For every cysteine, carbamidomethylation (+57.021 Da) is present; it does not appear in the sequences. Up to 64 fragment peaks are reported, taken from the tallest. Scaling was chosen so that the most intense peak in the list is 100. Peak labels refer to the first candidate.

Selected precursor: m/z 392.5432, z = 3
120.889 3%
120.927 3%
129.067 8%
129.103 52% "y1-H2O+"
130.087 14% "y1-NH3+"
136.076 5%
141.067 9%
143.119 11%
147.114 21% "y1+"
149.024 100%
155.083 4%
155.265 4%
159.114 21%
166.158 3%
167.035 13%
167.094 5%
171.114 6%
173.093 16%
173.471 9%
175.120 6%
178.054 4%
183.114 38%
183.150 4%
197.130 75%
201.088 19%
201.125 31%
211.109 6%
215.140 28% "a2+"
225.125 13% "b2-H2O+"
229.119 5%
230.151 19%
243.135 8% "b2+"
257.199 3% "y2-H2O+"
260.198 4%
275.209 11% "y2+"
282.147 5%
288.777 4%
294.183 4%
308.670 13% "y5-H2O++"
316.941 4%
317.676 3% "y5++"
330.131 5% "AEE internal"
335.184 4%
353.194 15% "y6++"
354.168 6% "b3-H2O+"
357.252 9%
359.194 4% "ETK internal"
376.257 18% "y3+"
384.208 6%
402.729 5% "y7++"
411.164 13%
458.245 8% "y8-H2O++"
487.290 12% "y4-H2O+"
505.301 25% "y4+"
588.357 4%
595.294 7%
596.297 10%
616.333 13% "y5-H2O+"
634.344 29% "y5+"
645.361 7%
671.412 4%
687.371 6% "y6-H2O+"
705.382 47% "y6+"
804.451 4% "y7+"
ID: ELEVAEETKK - near certain, 99%
Formula: C50H86N12O20; Calculated mass: 1174.6081 Da; Matched intensity: 42%; Bonds covered: 8 of 9; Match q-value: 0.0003; Residues whose order the peaks leave open: E1-L2

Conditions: Sample source (organism): Candidatus Kuenenia stuttgartensis. Conditions of this sample: run type: fraction series; strain: CSTR1; material: cell extract; extract: size exclusion fraction F3 (0.5 mL); fraction: F3. Proteins were cut into peptides with trypsin. Recorded with HCD fragmentation (instrument: Orbitrap Fusion).